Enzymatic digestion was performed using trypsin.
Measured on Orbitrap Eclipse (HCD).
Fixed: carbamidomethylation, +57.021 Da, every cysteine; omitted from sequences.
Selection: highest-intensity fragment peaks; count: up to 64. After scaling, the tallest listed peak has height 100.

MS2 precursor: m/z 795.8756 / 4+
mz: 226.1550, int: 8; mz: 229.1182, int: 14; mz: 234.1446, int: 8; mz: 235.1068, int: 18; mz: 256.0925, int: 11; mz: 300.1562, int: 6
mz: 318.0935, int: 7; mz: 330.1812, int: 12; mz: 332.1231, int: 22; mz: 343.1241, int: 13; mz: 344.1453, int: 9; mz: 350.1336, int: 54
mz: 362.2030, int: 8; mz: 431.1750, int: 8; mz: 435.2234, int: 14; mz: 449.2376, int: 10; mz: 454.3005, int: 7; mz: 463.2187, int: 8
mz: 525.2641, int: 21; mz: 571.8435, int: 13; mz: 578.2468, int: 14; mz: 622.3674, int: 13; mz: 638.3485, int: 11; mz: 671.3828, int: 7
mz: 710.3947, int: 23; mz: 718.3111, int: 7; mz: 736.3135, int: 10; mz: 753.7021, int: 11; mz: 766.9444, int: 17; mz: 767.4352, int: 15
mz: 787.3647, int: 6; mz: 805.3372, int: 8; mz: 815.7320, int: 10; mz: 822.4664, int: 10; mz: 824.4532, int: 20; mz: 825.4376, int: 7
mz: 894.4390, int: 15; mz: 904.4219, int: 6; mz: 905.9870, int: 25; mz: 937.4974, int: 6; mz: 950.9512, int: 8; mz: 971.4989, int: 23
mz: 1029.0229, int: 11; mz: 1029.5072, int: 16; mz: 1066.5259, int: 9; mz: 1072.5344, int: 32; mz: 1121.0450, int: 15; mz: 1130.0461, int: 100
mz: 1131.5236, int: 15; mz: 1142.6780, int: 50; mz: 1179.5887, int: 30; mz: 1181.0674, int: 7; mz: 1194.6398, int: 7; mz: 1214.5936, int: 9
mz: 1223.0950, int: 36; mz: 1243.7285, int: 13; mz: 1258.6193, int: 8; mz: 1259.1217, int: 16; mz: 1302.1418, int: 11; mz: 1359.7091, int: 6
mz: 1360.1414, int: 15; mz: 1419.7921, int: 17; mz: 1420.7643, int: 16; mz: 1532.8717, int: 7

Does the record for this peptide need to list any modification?
No, none.

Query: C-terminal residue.
That is lysine (K).

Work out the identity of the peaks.
234.14 y2 | 362.20 y3 | 525.26 y4 | 638.35 y5 | 822.47 y7 | 937.50 y8 | 1066.53 y9 | 1194.64 y10 | 1419.79 y12 | 710.39 y12^2 | 1532.87 y13 | 766.94 y13^2 | 824.45 y14^2 | 905.99 y15^2 | 971.50 y16^2 | 1029.02 y17^2 | 1072.53 y18^2 | 1130.05 y19^2 | 753.70 y19^3 | 1179.59 y20^2 | 1223.10 y21^2 | 815.73 y21^3 | 1258.62 y22^2 | 1302.14 y23^2 | 235.11 b2 | 350.13 b3 | 463.22 b4 | 578.25 b5 | 736.31 b7 | 1121.05 y19-H2O^2 | 1214.59 y21-NH3^2 | 332.12 b3-H2O | 718.31 b7-H2O | 805.34 b8-H2O | 904.42 b9-H2O | 435.22 a4 | 226.16 int. PK | 229.12 int. DL | 300.16 int. DAL | 318.09 int. DSD | 344.15 int. DLD | 431.18 int. SDLD | 1259.12 y22^2 13C

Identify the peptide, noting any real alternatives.
FSDLDSASVDSDMYDLPKKEDALLYQSK
Match confidence: 0.99

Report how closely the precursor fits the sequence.
We calculate m/z 795.8787, so the error is -3.9 ppm.